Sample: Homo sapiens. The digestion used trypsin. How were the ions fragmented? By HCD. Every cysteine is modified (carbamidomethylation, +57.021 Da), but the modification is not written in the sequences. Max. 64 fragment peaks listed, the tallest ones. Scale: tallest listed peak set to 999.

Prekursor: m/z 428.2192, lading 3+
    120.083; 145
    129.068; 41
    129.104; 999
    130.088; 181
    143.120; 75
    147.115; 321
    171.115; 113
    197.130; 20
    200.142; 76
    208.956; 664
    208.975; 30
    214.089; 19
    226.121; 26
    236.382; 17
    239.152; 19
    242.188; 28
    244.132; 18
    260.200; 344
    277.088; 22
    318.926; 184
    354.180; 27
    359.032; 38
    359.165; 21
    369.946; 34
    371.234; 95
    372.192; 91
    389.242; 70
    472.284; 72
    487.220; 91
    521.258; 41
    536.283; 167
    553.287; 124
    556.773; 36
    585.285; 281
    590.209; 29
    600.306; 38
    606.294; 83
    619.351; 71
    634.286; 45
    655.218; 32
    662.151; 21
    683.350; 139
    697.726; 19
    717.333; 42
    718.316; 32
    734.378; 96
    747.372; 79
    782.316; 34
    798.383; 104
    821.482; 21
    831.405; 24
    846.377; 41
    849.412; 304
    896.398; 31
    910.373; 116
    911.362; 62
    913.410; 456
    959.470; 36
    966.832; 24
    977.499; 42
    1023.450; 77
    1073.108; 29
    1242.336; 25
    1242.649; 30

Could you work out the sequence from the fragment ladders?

The precursor is at m/z 428.2192, its charge is 3+, and its neutral mass is 1281.636 Da.

y ions in order from the C-terminus, measured from water plus a proton (19.018):
y1 147.115: +128.097 = K
y2 260.200: +113.085 = L/I
y3 389.242: +129.042 = E
y4 536.283: +147.041 = M(+15.99)
y5 683.350: +147.067 = F
y6 798.383: +115.033 = D
y7 913.410: +115.027 = D
Gap from the last y ion to MH+: 369.23 = a stretch that the mass alone does not identify

Reading the b ions from the N-terminus, with a proton (1.007) as the start:
b2 171.115: +170.108 = a gap (could be A + V, or G + L/I, in either order)
b? 600.306: +429.191 = a stretch that the mass alone does not identify
b? 747.372: +147.066 = F
b? 1023.450: +276.078 = a gap (could be E + M(+15.99), in either order)
From the final b ion to the full peptide (MH+, water subtracted): 241.18 = a gap (could be K + L/I, in either order)

Between the cleavages of b 171.115 and y 913.410, by the precursor mass: 199.13 = a gap (could be A + K, in either order)

Reading, N- to C-terminus: <gap 170.108><gap 199.13>DDFM(ox)ELK (unresolved stretches are given as masses). Each L may be isoleucine.

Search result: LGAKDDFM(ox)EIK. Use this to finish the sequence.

LG weighs 170.106, for the gap of 170.108.
AK weighs 199.132, for the gap of 199.13.
The whole peptide comes to 1281.627 Da, against 1281.636 measured.

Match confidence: 0.99
Peak assignments: 120.083 imm. F; 129.068 int(GA); 129.104 y1-H2O; 130.088 y1-NH3; 143.120 a2; 147.115 y1; 171.115 b2; 200.142 int(AK); 242.188 y2-H2O; 244.132 int(KD); 260.200 y2; 277.088 int(M(ox)E); 371.234 y3-H2O; 372.192 int(GAKD); 389.242 y3; 472.284 y4-CH4SO; 521.258 y8(2+); 536.283 y4; 553.287 y10-CH4SO(2+); 556.773 y9(2+); 585.285 y10(2+); 600.306 b6; 619.351 y5-CH4SO; 683.350 y5; 734.378 y6-CH4SO; 747.372 b7; 798.383 y6; 849.412 y7-CH4SO; 913.410 y7; 977.499 y8-CH4SO; 1023.450 b9